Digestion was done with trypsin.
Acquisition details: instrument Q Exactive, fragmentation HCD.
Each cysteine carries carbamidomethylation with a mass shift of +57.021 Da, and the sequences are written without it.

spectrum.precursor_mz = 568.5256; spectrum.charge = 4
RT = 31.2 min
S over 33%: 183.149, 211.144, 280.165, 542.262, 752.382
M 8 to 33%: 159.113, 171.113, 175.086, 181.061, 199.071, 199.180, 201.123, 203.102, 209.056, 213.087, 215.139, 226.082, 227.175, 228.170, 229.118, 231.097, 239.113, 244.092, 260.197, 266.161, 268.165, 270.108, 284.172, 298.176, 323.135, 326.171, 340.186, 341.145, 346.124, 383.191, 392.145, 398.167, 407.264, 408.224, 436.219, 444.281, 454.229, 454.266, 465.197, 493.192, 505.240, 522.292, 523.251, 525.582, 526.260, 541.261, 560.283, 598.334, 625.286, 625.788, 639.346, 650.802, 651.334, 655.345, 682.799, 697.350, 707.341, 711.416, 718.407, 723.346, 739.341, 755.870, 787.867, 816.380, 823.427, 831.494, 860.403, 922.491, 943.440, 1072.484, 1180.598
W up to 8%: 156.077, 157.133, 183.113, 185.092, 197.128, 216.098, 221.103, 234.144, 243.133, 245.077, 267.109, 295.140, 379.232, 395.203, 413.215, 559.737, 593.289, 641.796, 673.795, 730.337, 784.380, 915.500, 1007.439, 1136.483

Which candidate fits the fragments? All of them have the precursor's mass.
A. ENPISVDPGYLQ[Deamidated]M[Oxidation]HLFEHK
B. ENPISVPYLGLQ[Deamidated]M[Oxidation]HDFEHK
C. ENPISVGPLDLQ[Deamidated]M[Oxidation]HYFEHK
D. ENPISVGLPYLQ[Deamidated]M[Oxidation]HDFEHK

Selected: C, ENPISVGPLDLQ[Deamidated]M[Oxidation]HYFEHK. b and y ion matches: 9 for A, 8 for B, 18 for C and 12 for D.

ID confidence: 98%
Interpreted peaks: 216.098 a(2)+ | 226.082 b(2)-H2O+ | 244.092 b(2)+ | 266.161 y(2)-H2O+ | 268.165 GPL internal | 280.165 PIS-H2O internal | 284.172 y(2)+ | 298.176 PIS internal | 323.135 b(3)-H2O+ | 326.171 PLD internal | 341.145 b(3)+ | 383.191 GPLD internal | 395.203 y(3)-H2O+ | 413.215 y(3)+ | 436.219 b(4)-H2O+ | 454.229 b(4)+ | 454.266 PISVG internal | 523.251 b(5)-H2O+ | 525.582 y(12)+++ | 541.261 b(5)+ | 559.737 y(8)-H2O++ | 560.283 y(4)+ | 593.289 y(9)-CH4SO++ | 625.286 y(9)++ | 625.788 y(9)++ isotope | 650.802 y(10)-CH4SO++ | 673.795 y(10)-H2O++ | 682.799 y(10)++ | 697.350 b(7)+ | 707.341 y(11)-CH4SO++ | 723.346 y(5)+ | 730.337 y(11)-H2O++ | 739.341 y(11)++ | 755.870 y(12)-CH4SO++ | 784.380 y(13)-CH4SO++ | 787.867 y(12)++ | 816.380 y(13)++ | 860.403 y(6)+ | 943.440 y(7)-CH4SO+ | 1007.439 y(7)+ | 1072.484 y(8)-CH4SO+ | 1136.483 y(8)+